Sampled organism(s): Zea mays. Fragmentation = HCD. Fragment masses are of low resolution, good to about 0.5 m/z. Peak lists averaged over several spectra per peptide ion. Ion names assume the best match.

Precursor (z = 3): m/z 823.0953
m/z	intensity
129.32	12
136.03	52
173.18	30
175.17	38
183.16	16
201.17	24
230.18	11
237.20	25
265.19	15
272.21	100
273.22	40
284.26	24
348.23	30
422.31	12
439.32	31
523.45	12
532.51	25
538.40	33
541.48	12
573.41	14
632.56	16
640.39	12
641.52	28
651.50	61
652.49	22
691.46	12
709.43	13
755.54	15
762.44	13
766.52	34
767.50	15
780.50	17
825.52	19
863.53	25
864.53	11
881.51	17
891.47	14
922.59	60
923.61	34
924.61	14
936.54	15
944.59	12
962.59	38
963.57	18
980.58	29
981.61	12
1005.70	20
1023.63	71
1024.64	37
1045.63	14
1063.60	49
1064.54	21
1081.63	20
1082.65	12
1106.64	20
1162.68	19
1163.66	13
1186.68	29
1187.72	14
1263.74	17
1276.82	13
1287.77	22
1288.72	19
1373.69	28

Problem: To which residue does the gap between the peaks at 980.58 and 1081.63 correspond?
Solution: The residue matching the gap of 101.05 is threonine (T), residue mass 101.05.

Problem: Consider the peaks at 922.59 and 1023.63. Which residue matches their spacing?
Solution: Observed difference: 101.04. Matching residue: threonine (T). Residue mass: 101.05.

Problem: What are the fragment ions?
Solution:
ion	m/z
y1+ +R	175.17
y3+ +YT	439.32
y4+ +V	538.40
y5+ +I	651.50
y6+ +D	766.52
y8+ +VG	922.59
y9+ +T	1023.63
y10+ +Y	1186.68
y11+ +T	1287.77
b6+	709.43
b7+ +A	780.50
b8+ +T	881.51
b9+ +V	980.58
b10+ +T	1081.63
b10++	541.48
b12++ +VT	641.52
y3-NH3+	422.31
b6-H2O+	691.46
b7-H2O+	762.44
b8-H2O+	863.53
b9-H2O+	962.59
b10-H2O+	1063.60
b11-H2O+	1162.68
b12-H2O+	1263.74
b12-H2O++	632.56
imm(Y)	136.03
y5+ isotope	652.49
y6+ isotope	767.50
b8-H2O+ isotope	864.53
y8+ isotope	923.61
b9-H2O+ isotope	963.57
b9+ isotope	981.61
y9+ isotope	1024.64
b10-H2O+ isotope	1064.54
b10+ isotope	1082.65
b11-H2O+ isotope	1163.66
y10+ isotope	1187.72
y11+ isotope	1288.72

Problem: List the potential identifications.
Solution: ELDLHTATVTVTYTVGDIVYTR
Chance of being right: 0.99

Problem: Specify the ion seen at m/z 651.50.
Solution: That's y5+ at m/z 651.50, in other words the last 5 residues (IVYTR), charge 1+.

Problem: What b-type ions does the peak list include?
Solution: b6, b7, b8, b9, b10 and b12.